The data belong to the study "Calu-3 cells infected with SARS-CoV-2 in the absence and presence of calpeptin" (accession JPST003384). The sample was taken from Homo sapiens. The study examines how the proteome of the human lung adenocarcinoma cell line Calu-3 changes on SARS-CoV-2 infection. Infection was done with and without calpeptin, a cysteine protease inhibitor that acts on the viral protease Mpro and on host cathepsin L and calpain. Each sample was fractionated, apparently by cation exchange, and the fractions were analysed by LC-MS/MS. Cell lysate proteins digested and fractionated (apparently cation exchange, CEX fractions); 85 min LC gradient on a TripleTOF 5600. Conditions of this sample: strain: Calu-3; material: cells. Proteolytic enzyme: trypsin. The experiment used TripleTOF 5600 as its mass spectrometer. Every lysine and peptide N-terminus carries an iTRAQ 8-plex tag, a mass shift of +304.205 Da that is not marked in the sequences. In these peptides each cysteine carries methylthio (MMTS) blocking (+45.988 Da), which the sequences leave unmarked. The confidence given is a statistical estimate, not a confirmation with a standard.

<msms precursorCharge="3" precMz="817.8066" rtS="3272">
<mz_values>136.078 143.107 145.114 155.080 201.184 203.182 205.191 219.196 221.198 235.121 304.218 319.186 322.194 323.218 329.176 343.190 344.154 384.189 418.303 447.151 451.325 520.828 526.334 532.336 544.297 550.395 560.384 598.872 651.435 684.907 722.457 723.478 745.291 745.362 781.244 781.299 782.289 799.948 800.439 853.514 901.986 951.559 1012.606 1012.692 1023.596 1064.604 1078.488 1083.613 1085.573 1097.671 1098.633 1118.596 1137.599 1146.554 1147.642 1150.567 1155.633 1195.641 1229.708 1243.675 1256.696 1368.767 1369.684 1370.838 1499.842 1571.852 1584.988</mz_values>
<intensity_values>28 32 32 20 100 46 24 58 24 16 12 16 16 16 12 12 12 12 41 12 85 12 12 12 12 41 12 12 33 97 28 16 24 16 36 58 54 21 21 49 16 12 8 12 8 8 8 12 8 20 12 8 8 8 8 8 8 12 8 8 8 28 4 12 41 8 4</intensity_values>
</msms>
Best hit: LNRLPAAGVGDMVMATVK [secure, 99%]
Mods: only the fixed ones
Monoisotopic mass: 2450.3963 Da
Precursor mass error: +0.7 ppm
Explained intensity: 33%
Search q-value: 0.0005
Order not fixed by the main ion series: R3-A7, G10-D11, M14-A15
What each peak is:
mz,ion
418.30,b(1)
451.33,y(1)
520.83,b(7) 2+
532.34,b(2)
550.40,y(2)
598.87,b(9) 2+
651.44,y(3)
684.91,b(11) 2+
799.95,b(13) 2+
853.51,y(5)
1083.61,y(7)
1097.67,b(8)
1368.77,b(11)
1499.84,b(12)